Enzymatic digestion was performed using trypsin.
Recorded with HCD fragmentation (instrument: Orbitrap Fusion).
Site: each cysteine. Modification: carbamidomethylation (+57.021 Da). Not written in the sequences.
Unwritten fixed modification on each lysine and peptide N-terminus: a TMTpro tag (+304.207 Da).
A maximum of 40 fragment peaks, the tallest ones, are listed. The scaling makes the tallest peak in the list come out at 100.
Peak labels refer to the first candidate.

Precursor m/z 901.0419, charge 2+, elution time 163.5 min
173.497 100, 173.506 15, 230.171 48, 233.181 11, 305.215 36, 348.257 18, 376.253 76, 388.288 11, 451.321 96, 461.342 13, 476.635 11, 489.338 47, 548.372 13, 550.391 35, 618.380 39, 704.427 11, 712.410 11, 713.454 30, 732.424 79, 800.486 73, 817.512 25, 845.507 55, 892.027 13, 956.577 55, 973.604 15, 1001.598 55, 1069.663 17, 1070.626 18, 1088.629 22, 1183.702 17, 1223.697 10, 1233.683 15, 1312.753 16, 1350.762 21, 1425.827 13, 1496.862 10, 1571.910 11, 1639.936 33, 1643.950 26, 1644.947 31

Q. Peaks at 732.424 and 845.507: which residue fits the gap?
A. The observed gap, 113.083, agrees with the residue mass of leucine or isoleucine (L/I), 113.084.

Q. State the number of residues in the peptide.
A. It contains 11 residues.

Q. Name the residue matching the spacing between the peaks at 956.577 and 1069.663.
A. The residue mass of leucine or isoleucine (L/I) is 113.084, which matches the gap of 113.086.

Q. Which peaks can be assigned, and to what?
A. 451.32 -> y1; 550.39 -> y2; 713.45 -> y3; 800.49 -> y4; 956.58 -> y6; 1069.66 -> y7; 1183.70 -> y8; 1312.75 -> y9; 1425.83 -> y10; 376.25 -> b1; 489.34 -> b2; 618.38 -> b3; 732.42 -> b4; 845.51 -> b5; 1001.60 -> b7; 1088.63 -> b8; 1350.76 -> b10; 1070.63 -> b8-18; 1233.68 -> b9-18; 348.26 -> a1; 461.34 -> a2; 704.43 -> a4; 817.51 -> a5; 973.60 -> a7; 305.22 -> whole tag

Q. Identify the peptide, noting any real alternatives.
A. AIENLGVSYVK
Reliability: very high, 99%